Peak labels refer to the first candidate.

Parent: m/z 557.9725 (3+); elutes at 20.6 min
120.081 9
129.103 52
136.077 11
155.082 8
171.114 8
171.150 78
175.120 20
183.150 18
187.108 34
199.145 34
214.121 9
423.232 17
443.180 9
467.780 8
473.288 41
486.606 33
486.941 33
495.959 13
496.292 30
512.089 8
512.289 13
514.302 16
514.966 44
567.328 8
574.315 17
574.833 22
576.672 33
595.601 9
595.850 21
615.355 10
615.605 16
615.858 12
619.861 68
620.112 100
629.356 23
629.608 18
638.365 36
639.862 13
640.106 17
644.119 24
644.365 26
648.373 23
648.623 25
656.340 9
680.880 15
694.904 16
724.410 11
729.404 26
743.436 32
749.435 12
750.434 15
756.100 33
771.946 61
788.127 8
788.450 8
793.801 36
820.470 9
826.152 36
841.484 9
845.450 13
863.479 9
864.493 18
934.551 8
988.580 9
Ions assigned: {"y10²⁺": 574.83, "y12²⁺ +PD": 680.88, "y13²⁺ +P": 729.40, "y13³⁺": 486.61, "y1-H2O": 129.10, "a2": 187.11, "imm. Y": 136.08, "y13³⁺ iso1": 486.94}
Match: DVPPDPIYNSKVVTK (prob. 60%)

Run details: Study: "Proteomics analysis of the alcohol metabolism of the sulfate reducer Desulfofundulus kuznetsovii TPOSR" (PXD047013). Species sampled: Desulfofundulus sp. TPOSR. Sample details: strain: TPOSR (DSM 110707); genome: GCF_011393055.1; material: cells; treatment: lactate (20 mM) as electron donor; time: mid-exponential phase. Digestion of the proteins employed trypsin. Instrument: Orbitrap Exploris 480; fragmentation: HCD.